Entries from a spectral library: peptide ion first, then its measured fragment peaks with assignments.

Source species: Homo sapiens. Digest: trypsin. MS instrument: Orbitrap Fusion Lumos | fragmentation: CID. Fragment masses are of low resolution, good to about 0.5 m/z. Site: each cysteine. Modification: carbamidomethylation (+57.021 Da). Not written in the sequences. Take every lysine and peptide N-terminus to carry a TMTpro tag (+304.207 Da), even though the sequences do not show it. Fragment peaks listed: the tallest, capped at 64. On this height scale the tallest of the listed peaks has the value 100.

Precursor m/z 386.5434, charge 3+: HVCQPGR
158.26 2
175.22 2
207.78 11
220.39 2
221.79 20 b1++
232.32 3 y2
243.24 4
257.31 4
260.22 11
271.26 9 b2++
279.80 3
289.16 3
300.84 4
305.71 6
309.40 15 y5++
329.27 41 y3
330.36 5
333.42 3
337.45 14
341.36 2
342.83 4
350.41 8
351.35 36 b3++
354.65 13
355.90 4
356.68 3
358.97 61 y6++
360.13 12
361.11 2
363.43 3
364.39 2
366.24 3
369.03 100
370.90 2
372.81 2
374.69 8
377.76 63
380.95 35 precursor-H2O+++
395.72 5
401.34 4
414.32 8 a1
415.46 28 b4++
427.29 2
439.39 5
440.35 5
441.25 3
442.32 77 b1
443.25 13 b1 isotope
457.55 42
492.59 6
499.03 6
499.85 3
500.85 4
501.97 12
541.32 15 b2
542.34 2 b2 isotope
600.43 3
612.02 3
613.25 2
615.31 2
617.30 41 y5
618.35 9 y5 isotope
716.39 8 y6
717.40 2 y6 isotope
How sure: 0.99